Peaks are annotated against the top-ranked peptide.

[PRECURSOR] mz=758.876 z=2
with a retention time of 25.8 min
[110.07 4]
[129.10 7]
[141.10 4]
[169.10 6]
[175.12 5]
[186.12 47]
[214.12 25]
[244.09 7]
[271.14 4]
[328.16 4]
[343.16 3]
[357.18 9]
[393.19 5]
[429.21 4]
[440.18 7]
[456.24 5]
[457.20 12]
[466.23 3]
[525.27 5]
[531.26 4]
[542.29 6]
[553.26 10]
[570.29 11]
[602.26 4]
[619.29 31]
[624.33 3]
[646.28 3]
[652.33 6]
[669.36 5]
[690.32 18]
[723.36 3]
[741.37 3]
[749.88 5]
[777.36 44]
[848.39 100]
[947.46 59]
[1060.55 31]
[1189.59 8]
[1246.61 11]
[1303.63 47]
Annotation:
- y1, 175.12
- y3, 393.19
- y5, 619.29
- y6, 690.32
- y7, 777.36
- y8, 848.39
- y9, 947.46
- y10, 1060.55
- y11, 1189.59
- y12, 1246.61
- y13, 1303.63
- b2, 214.12
- b3, 271.14
- b4, 328.16
- b5, 457.20
- b6, 570.29
- b7, 669.36
- y5-17, 602.26
- b5-17, 440.18
- b6-17, 553.26
- b8-17, 723.36
- a2, 186.12
- a5, 429.21
- a6, 542.29
- prec-18^2, 749.88
- internal-AP-28, 141.10
- internal-AP, 169.10
- internal-GGE, 244.09
- internal-VGGE, 343.16
- internal-GGEL, 357.18
Peptide call: NVGGELVASAPEMSR
Estimated confidence: 0.99
Lower-ranked matches: -
Mods: none
Molecular formula: C62H105N19O23S
Theoretical neutral mass: 1515.7351 Da
Share of listed intensity explained: 92%
Bonds covered: 11 of 14
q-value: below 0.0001
Source protein: HPr kinase/phosphorylase (hprK, B2UMM0)
Residues whose order the peaks leave open: N1-V2, P11-E12, M13-S14

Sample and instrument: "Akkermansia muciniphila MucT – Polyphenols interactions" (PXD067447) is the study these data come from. The sample originates from Akkermansia muciniphila ATCC BAA-835. Sample conditions: strain: MucT (ATCC BAA-835); material: cells; medium: basal medium; treatment: vehicle control; time: 12 h. The protease here was trypsin. Tandem mass spectra were obtained on Orbitrap Exploris 480 by means of HCD fragmentation.